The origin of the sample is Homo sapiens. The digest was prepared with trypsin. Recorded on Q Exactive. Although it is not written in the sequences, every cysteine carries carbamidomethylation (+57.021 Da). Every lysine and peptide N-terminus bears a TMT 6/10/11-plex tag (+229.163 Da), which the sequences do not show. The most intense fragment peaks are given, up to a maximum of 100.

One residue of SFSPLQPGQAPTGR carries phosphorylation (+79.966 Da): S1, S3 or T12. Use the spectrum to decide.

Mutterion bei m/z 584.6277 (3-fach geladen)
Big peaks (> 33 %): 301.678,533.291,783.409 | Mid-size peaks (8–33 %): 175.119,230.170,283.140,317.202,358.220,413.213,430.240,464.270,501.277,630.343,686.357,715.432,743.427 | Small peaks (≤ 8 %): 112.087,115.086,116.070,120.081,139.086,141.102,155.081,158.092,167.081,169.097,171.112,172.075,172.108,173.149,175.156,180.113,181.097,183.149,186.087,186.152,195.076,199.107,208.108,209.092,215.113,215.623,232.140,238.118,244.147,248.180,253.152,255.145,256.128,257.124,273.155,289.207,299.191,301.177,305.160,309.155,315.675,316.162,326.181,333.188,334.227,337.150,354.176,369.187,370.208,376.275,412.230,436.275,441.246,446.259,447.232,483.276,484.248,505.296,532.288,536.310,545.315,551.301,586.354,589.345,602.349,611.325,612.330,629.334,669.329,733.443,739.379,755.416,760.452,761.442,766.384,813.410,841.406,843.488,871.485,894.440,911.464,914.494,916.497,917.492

Judged by b(1) at 317.202 and b(2) at 464.270, the fit is to S3 and not to S1. Agreement with y(4) at 430.240, y(7) at 686.357 and y(8) at 783.409 is found for S3 but not for T12. The peptide is SFS[Phospho]PLQPGQAPTGR; the site is S3.

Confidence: very strong
Interpreted peaks:
* 112.09 = R-NH3 immonium
* 120.08 = F immonium
* 141.10 = internal AP-CO
* 155.08 = internal PG
* 158.09 = y(1)-NH3
* 169.10 = internal AP
* 171.11 = internal PT-CO
* 175.12 = y(1)
* 181.10 = internal PT-H2O
* 186.09 = internal GQ
* 199.11 = internal PT
* 215.11 = y(2)-NH3
* 215.62 = y(4)^2+
* 230.17 = tag ion
* 232.14 = y(2)
* 238.12 = internal PTG-H2O
* 256.13 = internal PTG
* 257.12 = internal GQA
* 283.14 = internal QPG
* 289.21 = a(1)
* 316.16 = y(3)-NH3
* 317.20 = b(1)
* 333.19 = y(3)
* 354.18 = internal PGQA
* 412.23 = y(4)-H2O
* 413.21 = y(4)-NH3
* 430.24 = y(4)
* 436.28 = a(2)
* 446.26 = b(2)-H2O
* 447.23 = y(9)-H2O^2+
* 464.27 = b(2)
* 484.25 = y(5)-NH3
* 501.28 = y(5)
* 533.29 = b(3)-H3PO4
* 611.33 = y(6)-H2O
* 629.33 = y(6)
* 630.34 = b(4)-H3PO4
* 669.33 = y(7)-NH3
* 686.36 = y(7)
* 743.43 = b(5)-H3PO4
* 766.38 = y(8)-NH3
* 783.41 = y(8)
* 813.41 = a(5)
* 841.41 = b(5)
* 871.49 = b(6)-H3PO4
* 894.44 = y(9)-NH3
* 911.46 = y(9)